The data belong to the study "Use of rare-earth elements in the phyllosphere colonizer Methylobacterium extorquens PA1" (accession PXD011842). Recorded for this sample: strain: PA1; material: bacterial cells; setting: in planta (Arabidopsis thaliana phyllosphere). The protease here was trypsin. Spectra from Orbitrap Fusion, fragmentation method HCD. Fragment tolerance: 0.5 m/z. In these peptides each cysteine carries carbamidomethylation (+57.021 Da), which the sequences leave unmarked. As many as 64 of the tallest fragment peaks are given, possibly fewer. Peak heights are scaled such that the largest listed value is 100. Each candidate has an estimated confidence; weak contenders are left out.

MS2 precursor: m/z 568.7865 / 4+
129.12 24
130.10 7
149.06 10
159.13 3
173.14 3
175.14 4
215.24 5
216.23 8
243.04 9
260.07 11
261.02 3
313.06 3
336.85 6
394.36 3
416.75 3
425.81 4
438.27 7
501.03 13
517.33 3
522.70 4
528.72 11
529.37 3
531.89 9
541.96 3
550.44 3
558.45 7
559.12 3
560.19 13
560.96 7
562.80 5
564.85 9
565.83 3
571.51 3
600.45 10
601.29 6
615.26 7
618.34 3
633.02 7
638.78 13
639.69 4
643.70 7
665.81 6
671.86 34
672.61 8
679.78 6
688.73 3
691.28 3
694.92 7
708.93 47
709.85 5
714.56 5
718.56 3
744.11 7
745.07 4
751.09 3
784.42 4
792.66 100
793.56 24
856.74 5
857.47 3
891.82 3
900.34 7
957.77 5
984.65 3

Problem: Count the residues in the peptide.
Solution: 19 residues in total.

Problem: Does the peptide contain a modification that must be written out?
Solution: Nope.

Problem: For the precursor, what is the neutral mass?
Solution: M = (m/z − 1.00728) × 4 = 2271.117 Da.

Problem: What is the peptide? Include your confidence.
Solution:
1. MQVDSKPEELDNVDREIVR | 0.99

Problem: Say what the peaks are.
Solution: y_13++ (792.66), y_17+++ (671.86), y_16+++ (638.78), y_8++ (501.03), y_13+++ (528.72), b_2 (260.07), y_15+++ (600.45), b_2-NH3 (243.04), y_9++ (558.45), y_1 (175.14)

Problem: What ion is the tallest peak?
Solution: Peak at m/z 792.66, assigned y_13++: the last 13 residues (PEELDNVDREIVR), charge 2+.